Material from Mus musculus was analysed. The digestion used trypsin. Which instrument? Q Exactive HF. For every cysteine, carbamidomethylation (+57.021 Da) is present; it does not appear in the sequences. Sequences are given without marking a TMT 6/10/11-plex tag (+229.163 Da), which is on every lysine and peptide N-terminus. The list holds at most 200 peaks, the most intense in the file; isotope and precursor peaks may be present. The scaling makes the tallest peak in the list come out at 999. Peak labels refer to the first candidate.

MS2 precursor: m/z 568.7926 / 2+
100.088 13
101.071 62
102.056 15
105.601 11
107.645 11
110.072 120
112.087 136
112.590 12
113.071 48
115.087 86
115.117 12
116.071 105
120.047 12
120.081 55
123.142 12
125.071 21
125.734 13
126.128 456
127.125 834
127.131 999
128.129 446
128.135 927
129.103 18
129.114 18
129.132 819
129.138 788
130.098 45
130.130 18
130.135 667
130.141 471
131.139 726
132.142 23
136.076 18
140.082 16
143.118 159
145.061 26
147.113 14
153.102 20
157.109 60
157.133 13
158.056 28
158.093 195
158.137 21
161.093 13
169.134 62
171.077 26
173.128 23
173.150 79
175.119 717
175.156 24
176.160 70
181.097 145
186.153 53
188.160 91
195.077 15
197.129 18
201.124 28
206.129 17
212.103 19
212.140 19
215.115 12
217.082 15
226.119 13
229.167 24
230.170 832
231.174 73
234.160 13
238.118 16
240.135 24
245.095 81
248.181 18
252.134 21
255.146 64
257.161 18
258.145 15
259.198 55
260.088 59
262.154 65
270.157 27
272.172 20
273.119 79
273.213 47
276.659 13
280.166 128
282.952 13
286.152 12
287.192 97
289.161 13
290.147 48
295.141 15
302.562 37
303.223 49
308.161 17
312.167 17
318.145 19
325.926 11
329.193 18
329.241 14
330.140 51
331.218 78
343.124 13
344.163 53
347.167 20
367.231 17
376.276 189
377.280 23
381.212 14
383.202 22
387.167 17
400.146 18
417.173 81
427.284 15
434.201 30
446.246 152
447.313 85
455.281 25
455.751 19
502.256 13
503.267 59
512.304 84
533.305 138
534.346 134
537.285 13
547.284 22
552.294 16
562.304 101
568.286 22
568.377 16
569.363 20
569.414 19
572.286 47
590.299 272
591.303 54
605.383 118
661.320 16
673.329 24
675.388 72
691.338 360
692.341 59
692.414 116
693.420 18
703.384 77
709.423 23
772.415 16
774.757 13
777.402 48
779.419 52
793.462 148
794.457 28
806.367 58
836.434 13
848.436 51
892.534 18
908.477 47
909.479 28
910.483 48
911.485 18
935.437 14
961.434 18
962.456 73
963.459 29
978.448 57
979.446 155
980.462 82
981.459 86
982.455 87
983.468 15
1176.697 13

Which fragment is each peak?
y1 175.119; y2 290.147; y3 347.167; y4 434.201; y5 547.284; y7 691.338; y8 806.367; b1 331.218; b2 446.246; b3 503.267; b4 590.299; b5 703.384; b8 962.456; y1-H2O 157.109; y1-NH3 158.093; y2-NH3 273.119; y3-NH3 330.140; y4-NH3 417.173; y7-H2O 673.329; b4-H2O 572.286; a1 303.223; a4 562.304; a5 675.388; internal-GSI-H2O 240.135; internal-GSI 258.145; internal-DGS 260.088; Imm-R-NH3 112.087; Imm-R 129.114; whole tag 230.170; tag reporter 126.128; tag reporter 127.125; tag reporter 127.131; tag reporter 128.129; tag reporter 128.135; tag reporter 129.132; tag reporter 129.138; tag reporter 130.130; tag reporter 130.135; tag reporter 130.141; tag reporter 131.139; tag reporter M+1 132.142; whole tag M+1 231.174; b4 M+1 591.303; y7 M+1 692.341; b8 M+1 963.459

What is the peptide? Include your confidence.
TDGSISGDR
Probability: 0.99